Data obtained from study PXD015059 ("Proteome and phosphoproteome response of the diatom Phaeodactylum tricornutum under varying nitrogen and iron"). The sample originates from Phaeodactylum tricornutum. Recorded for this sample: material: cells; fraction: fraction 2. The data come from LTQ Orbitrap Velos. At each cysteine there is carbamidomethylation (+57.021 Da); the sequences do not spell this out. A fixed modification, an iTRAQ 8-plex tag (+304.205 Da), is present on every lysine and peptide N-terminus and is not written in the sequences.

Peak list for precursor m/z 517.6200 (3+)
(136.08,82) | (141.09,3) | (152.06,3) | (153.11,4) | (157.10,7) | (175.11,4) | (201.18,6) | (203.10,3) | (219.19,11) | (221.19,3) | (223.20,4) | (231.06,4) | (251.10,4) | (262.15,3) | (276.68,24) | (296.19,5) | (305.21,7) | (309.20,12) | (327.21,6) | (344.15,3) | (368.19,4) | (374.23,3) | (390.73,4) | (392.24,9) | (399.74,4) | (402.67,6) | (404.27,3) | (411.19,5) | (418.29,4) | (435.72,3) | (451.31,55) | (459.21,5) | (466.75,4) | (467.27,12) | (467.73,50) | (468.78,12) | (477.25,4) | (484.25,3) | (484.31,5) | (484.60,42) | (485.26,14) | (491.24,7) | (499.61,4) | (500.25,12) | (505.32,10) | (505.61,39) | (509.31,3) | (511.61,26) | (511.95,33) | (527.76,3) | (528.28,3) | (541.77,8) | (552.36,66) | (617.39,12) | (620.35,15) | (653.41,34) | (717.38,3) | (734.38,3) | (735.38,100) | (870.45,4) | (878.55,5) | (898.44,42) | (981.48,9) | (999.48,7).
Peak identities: y1 (451.31); y2 (552.36); y2 2+ (276.68); y3 (653.41); y3 2+ (327.21); b1 (392.24); b2 (505.32); b3 (620.35); b4 (735.38); b5 (898.44); b6 (999.48); y4-H2O 2+ (399.74); b6-H2O (981.48); a5 (870.45); prec-H2O 3+ (511.61); TT internal (203.10); DD internal (231.06); LDD internal (344.15); Imm-Y (136.08); tag ion (305.21); prec-H2O 3+ M+1 (511.95)
Proposed sequence: SLDDYTTK, almost certain
Formula: C54[13C]14H111N15[15N]2O23 | Calculated monoisotopic mass: 1549.8449 Da | Precursor mass error: -4.3 ppm | Explained intensity: 61% | Neutral mass: 1549.838 Da | Order not fixed by the main ion series: none